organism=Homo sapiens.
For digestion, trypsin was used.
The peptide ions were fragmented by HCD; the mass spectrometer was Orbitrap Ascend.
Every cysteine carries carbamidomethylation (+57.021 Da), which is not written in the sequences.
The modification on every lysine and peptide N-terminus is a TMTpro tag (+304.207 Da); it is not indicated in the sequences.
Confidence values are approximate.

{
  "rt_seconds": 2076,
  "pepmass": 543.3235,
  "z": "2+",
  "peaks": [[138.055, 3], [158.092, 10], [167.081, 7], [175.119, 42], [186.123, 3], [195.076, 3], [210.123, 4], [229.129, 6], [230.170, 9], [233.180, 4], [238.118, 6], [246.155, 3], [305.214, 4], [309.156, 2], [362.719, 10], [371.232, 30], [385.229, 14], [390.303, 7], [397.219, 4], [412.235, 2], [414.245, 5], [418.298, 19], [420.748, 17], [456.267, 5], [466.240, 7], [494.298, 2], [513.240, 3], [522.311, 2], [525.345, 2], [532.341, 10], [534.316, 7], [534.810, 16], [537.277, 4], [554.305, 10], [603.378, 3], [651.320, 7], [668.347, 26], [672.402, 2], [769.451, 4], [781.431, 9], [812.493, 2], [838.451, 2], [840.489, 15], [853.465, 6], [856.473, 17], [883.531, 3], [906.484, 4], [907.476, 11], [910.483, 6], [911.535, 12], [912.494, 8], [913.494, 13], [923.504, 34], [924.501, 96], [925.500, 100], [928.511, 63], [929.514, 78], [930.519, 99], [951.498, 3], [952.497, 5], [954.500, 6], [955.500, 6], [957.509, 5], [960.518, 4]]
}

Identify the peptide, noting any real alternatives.
* LNAS(-h2o)PAAR: probable

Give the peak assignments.
y1 175.119 | y7 668.347 | b1 418.298 | precursor-NH3++ 534.810 | b6 840.489 | b2 532.341 | y1-NH3 158.092 | y6 554.305 | precursor-H2O++ 534.316 | y7-NH3 651.320 | a1 390.303 | y5-NH3 466.240 | y2-NH3 229.129 | internal AS(-h2o)P 238.118 | y4 414.245 | b5 769.451 | cleaved tag 305.214 | y4-NH3 397.219 | y6-NH3 537.277 | b3 603.378 | y2 246.155 | a6 812.493 | internal AS(-h2o)PA 309.156 | b4 672.402

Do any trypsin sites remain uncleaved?
None were missed.

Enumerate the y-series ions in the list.
y1, y2, y4, y6 and y7.